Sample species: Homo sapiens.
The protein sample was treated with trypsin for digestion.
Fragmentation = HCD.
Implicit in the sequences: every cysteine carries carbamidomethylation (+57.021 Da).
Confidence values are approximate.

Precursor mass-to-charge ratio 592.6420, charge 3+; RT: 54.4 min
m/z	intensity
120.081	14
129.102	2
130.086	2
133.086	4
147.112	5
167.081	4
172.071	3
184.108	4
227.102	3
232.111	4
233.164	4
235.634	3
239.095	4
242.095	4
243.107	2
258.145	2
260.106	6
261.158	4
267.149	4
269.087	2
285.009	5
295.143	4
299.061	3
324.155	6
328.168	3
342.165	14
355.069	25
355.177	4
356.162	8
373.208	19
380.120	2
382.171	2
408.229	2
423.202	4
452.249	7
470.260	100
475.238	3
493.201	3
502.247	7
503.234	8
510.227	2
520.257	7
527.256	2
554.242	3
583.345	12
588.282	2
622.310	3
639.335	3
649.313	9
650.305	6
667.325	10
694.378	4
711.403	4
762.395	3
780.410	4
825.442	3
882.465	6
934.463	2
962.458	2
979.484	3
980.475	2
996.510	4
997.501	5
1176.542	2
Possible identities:
1. QMIFFLNGNQLPPEK (confident, 99%)
Modifications: none
Formula: C82H126N20O22S
Monoisotopic mass: 1774.9076 Da
Explained intensity: 75%
Bonds covered: 11 of 14
Protein's organism: Homo sapiens
Measured neutral mass: 1774.904 Da
Fragment matches:
120.081	14	immonium F
129.102	2	y1-H2O
130.086	2	y1-NH3
133.086	4	none
147.112	5	y1
167.081	4	none
172.071	3	int. NG
184.108	4	none
227.102	3	int. PE
232.111	4	a2
233.164	4	int. IF-CO
235.634	3	y4(2+)
239.095	4	none
242.095	4	b2-H2O
243.107	2	int. NQ
258.145	2	y2-H2O
260.106	6	b2
261.158	4	int. IF
267.149	4	int. FF-CO
269.087	2	none
285.009	5	none
295.143	4	int. FF
299.061	3	none
324.155	6	int. PPE
328.168	3	none
342.165	14	none
355.069	25	none
355.177	4	b3-H2O
356.162	8	b3-NH3
373.208	19	y3
380.120	2	none
382.171	2	none
408.229	2	int. IFF
423.202	4	none
452.249	7	y4-H2O
470.260	100	y4
475.238	3	none
493.201	3	none
502.247	7	b4-H2O
503.234	8	b4-NH3
510.227	2	none
520.257	7	b4
527.256	2	none
554.242	3	none
583.345	12	y5
588.282	2	none
622.310	3	none
639.335	3	a5
649.313	9	b5-H2O
650.305	6	b5-NH3
667.325	10	b5
694.378	4	y6-NH3
711.403	4	y6
762.395	3	b6-H2O
780.410	4	b6
825.442	3	y7
882.465	6	y8
934.463	2	none
962.458	2	none
979.484	3	y9-NH3
980.475	2	none
996.510	4	y9
997.501	5	none
1176.542	2	b10-NH3